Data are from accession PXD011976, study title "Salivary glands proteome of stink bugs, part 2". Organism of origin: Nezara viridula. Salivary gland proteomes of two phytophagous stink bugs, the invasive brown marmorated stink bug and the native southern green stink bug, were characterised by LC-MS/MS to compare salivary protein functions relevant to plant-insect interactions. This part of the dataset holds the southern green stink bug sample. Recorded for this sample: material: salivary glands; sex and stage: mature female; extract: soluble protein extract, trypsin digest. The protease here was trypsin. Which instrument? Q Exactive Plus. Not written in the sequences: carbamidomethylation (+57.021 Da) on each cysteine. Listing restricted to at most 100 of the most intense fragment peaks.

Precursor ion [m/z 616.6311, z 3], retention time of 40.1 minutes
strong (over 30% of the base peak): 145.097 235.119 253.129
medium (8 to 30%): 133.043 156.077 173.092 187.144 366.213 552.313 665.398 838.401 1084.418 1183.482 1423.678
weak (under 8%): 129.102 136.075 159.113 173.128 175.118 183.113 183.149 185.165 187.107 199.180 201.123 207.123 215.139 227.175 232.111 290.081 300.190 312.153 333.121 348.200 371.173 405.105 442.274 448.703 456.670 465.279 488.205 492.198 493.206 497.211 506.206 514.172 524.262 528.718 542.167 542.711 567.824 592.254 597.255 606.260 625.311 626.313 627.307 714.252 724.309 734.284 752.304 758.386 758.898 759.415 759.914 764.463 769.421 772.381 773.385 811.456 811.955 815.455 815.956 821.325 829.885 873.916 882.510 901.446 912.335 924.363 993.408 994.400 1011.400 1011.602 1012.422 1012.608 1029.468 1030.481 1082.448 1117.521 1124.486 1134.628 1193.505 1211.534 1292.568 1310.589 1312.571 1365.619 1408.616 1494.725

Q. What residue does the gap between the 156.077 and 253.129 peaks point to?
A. A residue mass of 97.053, that of proline (P), matches the observed gap of 97.052.

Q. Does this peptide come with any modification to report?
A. No modification to report.

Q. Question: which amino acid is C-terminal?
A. H, histidine.

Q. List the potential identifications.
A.
1. TACEDHPLCVISVLPH: 0.99

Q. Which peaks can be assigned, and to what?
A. 133.043 (immonium C(cam)), 145.097 (a2), 156.077 (y1), 159.113 (int SV-CO), 173.092 (b2), 173.128 (int IS-CO), 183.113 (int IS-H2O), 187.107 (int SV), 201.123 (int IS), 235.119 (y2-H2O), 253.129 (y2), 290.081 (int CE), 300.190 (int VIS), 333.121 (b3), 348.200 (y3-H2O), 366.213 (y3), 371.173 (int PLC), 405.105 (int CED), 465.279 (y4), 542.167 (int CEDH), 542.711 (b9^2+), 552.313 (y5), 567.824 (y10^2+), 592.254 (b10^2+), 665.398 (y6), 714.252 (b6), 758.386 (y13^2+), 764.463 (y7), 838.401 (y14^2+), 873.916 (y15^2+), 1084.418 (b9), 1134.628 (y10), 1183.482 (b10)

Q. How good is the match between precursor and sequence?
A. The calculated m/z is 616.6308, so the error is +0.5 ppm.